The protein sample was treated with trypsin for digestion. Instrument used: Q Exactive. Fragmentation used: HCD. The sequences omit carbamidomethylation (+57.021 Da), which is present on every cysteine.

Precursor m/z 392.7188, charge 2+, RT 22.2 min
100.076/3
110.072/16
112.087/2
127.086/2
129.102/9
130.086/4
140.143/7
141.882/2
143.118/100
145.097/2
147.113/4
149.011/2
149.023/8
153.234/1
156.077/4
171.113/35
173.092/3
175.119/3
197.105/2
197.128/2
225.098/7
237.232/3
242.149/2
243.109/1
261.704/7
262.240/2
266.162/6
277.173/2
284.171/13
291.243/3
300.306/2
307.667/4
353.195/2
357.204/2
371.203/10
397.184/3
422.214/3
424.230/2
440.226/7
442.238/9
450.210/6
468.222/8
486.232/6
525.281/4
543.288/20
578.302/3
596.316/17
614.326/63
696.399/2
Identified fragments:
m/z 147.113: y1
m/z 284.171: y2
m/z 371.203: y3
m/z 442.238: y4
m/z 543.288: y5
m/z 614.326: y6
m/z 307.667: y6 2+
m/z 357.204: y7 2+
m/z 171.113: b2
m/z 242.149: b3
m/z 129.102: y1-H2O
m/z 130.086: y1-NH3
m/z 266.162: y2-H2O
m/z 353.195: y3-H2O
m/z 424.230: y4-H2O
m/z 525.281: y5-H2O
m/z 596.316: y6-H2O
m/z 143.118: a2
m/z 145.097: internal AT-CO
m/z 173.092: internal AT
m/z 197.105: internal SH-CO
m/z 225.098: internal SH
m/z 397.184: internal TASH
m/z 110.072: H immonium
Putative IDs:
- AVATASHK (near certain)
Modified residues: none | Theoretical neutral mass: 783.4239 Da | Precursor mass error: -1.1 ppm | Matched intensity: 79% | Backbone bonds with an ion: 7 of 7 | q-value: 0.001 | Order not shown by the fragments: none